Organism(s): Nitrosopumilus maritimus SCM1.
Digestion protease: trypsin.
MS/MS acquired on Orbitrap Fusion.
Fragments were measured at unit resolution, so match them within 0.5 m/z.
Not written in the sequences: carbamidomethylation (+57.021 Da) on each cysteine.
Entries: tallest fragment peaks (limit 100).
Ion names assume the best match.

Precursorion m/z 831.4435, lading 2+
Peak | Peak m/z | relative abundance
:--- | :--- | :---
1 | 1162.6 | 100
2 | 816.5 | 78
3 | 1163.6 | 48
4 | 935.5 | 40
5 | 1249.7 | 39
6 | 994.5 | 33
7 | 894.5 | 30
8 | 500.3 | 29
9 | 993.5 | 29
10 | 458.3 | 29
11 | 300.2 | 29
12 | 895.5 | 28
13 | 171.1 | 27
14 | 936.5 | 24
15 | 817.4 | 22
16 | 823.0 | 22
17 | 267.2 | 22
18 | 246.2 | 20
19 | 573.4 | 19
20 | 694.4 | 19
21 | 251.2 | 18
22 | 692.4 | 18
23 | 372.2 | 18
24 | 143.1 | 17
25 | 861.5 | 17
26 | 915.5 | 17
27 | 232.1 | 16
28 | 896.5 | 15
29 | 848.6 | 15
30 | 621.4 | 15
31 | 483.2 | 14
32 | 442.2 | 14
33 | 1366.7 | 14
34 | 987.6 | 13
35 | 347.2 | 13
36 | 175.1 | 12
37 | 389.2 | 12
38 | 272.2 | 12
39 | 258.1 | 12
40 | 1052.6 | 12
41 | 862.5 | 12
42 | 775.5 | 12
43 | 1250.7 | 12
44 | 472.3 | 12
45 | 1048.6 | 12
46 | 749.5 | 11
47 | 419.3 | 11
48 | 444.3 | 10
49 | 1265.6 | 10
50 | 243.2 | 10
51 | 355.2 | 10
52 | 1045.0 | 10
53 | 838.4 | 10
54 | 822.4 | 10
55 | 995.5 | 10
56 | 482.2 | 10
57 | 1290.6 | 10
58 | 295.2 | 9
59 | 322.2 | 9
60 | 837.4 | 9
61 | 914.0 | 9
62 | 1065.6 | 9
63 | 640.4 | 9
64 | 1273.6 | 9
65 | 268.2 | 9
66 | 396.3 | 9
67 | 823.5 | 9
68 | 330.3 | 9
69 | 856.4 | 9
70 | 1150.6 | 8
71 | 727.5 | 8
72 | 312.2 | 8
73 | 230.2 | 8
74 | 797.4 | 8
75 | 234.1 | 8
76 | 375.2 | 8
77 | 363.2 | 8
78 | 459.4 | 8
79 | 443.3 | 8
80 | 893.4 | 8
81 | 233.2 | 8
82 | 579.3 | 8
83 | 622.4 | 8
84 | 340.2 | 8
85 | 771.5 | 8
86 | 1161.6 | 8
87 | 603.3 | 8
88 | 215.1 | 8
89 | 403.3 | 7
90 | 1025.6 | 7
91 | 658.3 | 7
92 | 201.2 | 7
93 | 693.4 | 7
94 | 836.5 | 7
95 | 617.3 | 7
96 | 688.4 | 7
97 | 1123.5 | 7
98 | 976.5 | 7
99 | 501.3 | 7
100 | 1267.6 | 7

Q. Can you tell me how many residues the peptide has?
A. Residues: 15.

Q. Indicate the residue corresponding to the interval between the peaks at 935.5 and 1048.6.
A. Gap 113.1: leucine or isoleucine (L/I), residue mass 113.1.

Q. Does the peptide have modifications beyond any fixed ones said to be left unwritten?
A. None.

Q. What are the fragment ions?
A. y2 246.2; y4 458.3; y5 621.4; y6 749.5; y7 848.6; y8 935.5; y9 1048.6; y10 1162.6; y11 1249.7; b2 171.1; b3 300.2; b5 500.3; b7 727.5; y5-H2O 603.3; b5-H2O 482.2; a2 143.1; a3 272.2; a5 472.3; prec-H2O²⁺ 822.4; y4 M+1 459.4; b5 M+1 501.3; y5 M+1 622.4; y8 M+1 936.5; y10 M+1 1163.6; y11 M+1 1250.7

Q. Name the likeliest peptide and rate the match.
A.
- AVEISNLSVQYPDVK (99%)

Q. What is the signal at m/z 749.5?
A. Ion y6 is the peak at m/z 749.5: the last 6 residues (QYPDVK), charge 1+.

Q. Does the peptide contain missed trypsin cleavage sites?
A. Zero.

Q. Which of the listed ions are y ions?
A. y2, y4, y5, y6, y7, y8, y9, y10 and y11.

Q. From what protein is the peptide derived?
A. ABC transporter related (Nmar_1654, A9A1N5), residues 4 to 18.